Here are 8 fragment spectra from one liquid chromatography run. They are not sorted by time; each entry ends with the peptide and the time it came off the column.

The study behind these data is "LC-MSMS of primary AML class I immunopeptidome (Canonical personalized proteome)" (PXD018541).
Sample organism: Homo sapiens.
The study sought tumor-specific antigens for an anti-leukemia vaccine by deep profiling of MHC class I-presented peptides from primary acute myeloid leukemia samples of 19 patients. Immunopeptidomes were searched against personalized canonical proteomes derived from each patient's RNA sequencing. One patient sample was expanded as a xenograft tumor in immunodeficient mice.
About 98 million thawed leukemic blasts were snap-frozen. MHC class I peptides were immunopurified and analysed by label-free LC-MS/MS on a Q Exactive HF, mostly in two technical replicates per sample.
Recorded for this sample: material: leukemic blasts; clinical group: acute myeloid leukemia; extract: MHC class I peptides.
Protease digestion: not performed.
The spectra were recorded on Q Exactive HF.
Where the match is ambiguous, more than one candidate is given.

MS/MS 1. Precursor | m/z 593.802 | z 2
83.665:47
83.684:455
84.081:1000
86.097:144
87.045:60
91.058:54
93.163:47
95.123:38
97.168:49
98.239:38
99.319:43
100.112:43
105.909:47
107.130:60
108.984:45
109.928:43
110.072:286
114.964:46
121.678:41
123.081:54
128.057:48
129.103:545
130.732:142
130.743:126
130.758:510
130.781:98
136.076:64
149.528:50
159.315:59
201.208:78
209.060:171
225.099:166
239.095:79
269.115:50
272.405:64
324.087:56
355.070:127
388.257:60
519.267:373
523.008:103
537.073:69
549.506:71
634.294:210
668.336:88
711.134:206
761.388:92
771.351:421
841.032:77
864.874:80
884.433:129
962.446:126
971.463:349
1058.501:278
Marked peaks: 84.08 is immonium K-NH3, 86.10 is immonium L/I, 110.07 is immonium H, 519.27 is y4+, 634.29 is y5+, 668.34 is b6+, 771.35 is y6+, 884.43 is y7+, 971.46 is y8+, 1058.50 is y9+
Candidate sequences: {"KSSIHDARSW": 0.99}
RT (min): 28.4

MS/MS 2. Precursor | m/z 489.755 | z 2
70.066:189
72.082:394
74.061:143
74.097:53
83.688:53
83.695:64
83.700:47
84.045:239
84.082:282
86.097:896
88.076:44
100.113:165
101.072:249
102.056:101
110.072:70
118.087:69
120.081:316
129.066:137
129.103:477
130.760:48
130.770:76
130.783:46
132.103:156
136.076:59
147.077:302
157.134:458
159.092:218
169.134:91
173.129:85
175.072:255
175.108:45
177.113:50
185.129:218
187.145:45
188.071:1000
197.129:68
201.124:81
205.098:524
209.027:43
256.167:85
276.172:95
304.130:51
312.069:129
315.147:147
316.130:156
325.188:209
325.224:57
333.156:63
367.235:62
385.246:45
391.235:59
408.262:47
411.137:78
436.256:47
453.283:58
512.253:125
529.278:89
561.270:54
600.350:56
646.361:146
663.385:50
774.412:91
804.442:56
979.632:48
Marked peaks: 70.07 is immonium P, 72.08 is immonium V, 84.05 is immonium Q-NH3, 84.08 is immonium K-NH3, 101.07 is immonium Q, 120.08 is immonium F, 147.08 is a2+, 159.09 is immonium W, 175.07 is b2+, 205.10 is y1+, 304.13 is b3-H2O+, 315.15 is y2-H2O+, 316.13 is y2-NH3+, 325.19 is internal-PVQ, 325.22 is internal-KPV, 333.16 is y2+, 453.28 is internal-KPVQ, 512.25 is y4-NH3+, 529.28 is y4+, 646.36 is b6+, 774.41 is b7+, 804.44 is y6+
Candidate sequences: {"SSFKPVQW": 0.98}
RT (min): 70.0

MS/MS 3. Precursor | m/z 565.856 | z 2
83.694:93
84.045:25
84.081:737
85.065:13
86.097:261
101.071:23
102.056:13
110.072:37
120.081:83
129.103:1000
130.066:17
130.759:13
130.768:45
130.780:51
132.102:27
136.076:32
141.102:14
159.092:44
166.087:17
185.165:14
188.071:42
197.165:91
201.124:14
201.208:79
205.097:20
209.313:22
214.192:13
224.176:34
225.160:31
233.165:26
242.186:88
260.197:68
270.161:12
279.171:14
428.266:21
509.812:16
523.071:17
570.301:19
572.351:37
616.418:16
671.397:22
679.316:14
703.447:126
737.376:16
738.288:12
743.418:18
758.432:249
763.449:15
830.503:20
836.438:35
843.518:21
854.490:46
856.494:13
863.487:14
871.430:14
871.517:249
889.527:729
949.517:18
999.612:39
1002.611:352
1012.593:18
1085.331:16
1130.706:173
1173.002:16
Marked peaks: 84.08 is immonium K-NH3, 86.10 is immonium L/I, 132.10 is y1+, 159.09 is immonium W, 201.12 is internal-SL, 214.19 is a2+, 224.18 is b2-H2O+, 225.16 is b2-NH3+, 242.19 is b2+, 260.20 is y2+, 428.27 is b3+, 616.42 is y5+, 671.40 is b5+, 703.45 is y6+, 758.43 is b6+, 843.52 is a7+, 854.49 is b7-NH3+, 871.52 is b7+, 889.53 is y7+, 999.61 is b8+, 1002.61 is y8+, 1130.71 is parent+
Candidate sequences: {"KLWSRSLKL": 0.99}
RT (min): 63.0

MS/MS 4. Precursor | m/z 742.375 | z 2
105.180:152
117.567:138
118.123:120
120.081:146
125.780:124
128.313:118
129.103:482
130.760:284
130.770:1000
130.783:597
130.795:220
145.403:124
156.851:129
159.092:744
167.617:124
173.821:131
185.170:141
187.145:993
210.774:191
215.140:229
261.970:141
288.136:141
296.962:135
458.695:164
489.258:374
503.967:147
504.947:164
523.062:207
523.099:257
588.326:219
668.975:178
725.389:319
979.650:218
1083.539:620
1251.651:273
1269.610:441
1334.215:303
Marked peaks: 159.09 is immonium W, 187.15 is a2+, 215.14 is b2+, 489.26 is y3+, 588.33 is y4+, 725.39 is y5+, 1083.54 is y8+, 1269.61 is y9+
Candidate sequences: {"TLWTQEHVRQW": 0.99}
RT (min): 69.3

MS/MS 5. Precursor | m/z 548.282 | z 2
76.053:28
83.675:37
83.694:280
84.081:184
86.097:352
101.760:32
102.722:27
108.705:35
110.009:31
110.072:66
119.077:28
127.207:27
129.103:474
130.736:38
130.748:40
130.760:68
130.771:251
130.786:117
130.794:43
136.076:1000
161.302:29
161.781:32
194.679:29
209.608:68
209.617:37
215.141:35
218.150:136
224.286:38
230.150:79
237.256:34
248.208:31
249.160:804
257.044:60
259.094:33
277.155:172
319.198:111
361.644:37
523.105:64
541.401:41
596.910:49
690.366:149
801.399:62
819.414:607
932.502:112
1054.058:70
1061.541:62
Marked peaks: 84.08 is immonium K-NH3, 86.10 is immonium L/I, 136.08 is immonium Y, 215.14 is internal-LT, 218.15 is y2+, 230.15 is internal-TK, 249.16 is a2+, 259.09 is internal-EE, 277.16 is b2+, 319.20 is y3+, 690.37 is y6+, 801.40 is y7-H2O+, 819.41 is y7+, 932.50 is y8+
Candidate sequences: {"YLEEELTKA": 0.99}
RT (min): 54.6

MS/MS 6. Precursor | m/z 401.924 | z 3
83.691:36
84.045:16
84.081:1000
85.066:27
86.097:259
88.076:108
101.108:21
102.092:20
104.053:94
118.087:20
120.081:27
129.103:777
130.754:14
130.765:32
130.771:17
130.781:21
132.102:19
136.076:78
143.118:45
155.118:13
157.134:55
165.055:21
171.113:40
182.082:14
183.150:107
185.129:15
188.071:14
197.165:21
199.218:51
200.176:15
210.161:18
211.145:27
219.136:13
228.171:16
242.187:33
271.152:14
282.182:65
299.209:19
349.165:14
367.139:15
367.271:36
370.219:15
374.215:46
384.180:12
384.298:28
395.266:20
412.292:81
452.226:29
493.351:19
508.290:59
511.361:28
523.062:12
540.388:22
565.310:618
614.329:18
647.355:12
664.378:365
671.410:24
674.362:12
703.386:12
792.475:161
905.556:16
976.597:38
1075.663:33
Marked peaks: 84.08 is immonium K-NH3, 86.10 is immonium L/I, 101.11 is a1+, 132.10 is y1+, 136.08 is immonium Y, 200.18 is a2+, 210.16 is b2-H2O+, 211.15 is b2-NH3+, 228.17 is b2+, 271.15 is internal-GGR, 282.18 is b3-NH3+, 299.21 is b3+, 370.22 is internal-VGGR, 384.30 is a4+, 395.27 is b4-NH3+, 412.29 is b4+, 508.29 is y4+, 540.39 is b5+, 565.31 is y5+, 647.36 is y6-NH3+, 664.38 is y6+, 792.48 is y7+, 905.56 is y8+, 976.60 is y9+, 1075.66 is y10+
Candidate sequences: {"KVAIKVGGRYL": 0.99}
RT (min): 55.7

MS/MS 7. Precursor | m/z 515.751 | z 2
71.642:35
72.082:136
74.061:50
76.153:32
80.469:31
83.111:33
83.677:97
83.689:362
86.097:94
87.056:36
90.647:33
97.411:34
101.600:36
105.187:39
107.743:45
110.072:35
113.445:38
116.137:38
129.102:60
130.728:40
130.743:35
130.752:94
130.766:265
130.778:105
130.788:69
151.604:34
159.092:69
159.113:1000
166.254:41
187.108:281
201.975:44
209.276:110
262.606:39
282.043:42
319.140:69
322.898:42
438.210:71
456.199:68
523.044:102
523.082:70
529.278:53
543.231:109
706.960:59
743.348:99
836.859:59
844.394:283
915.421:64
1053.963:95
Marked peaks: 72.08 is immonium V, 74.06 is immonium T, 87.06 is immonium N, 110.07 is immonium H, 159.09 is immonium W, 159.11 is a2+, 187.11 is b2+, 319.14 is y2+, 438.21 is internal-VSHN, 456.20 is y3+, 543.23 is y4+, 743.35 is y6+, 844.39 is y7+
Candidate sequences: {"SVTTVSHNW": 0.99}
RT (min): 47.5

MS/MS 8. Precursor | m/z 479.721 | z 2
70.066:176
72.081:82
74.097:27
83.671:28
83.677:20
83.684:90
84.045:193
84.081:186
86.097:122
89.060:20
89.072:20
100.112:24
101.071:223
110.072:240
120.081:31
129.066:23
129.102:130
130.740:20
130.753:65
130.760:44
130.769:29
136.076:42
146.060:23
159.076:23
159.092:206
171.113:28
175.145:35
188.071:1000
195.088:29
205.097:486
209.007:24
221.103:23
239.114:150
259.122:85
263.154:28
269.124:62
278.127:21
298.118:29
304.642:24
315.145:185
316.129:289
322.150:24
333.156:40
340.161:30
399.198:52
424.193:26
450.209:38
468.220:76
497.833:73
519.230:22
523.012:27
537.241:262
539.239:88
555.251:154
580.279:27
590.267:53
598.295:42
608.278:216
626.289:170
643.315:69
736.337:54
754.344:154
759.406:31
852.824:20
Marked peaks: 84.05 is immonium Q-NH3, 101.07 is immonium Q, 110.07 is immonium H, 159.08 is internal-SA, 159.09 is immonium W, 205.10 is y1+, 221.10 is b2-H2O+, 239.11 is b2+, 269.12 is b5-H2O++, 278.13 is b5++, 304.64 is b6-H2O++, 315.15 is y2-H2O+, 316.13 is y2-NH3+, 322.15 is b3-H2O+, 333.16 is y2+, 340.16 is b3+, 450.21 is b4-H2O+, 468.22 is b4+, 537.24 is b5-H2O+, 555.25 is b5+, 598.30 is a6+, 608.28 is b6-H2O+, 626.29 is b6+, 736.34 is b7-H2O+, 754.34 is b7+
Candidate sequences: {"HTTQSAQW": 0.99}
RT (min): 31.9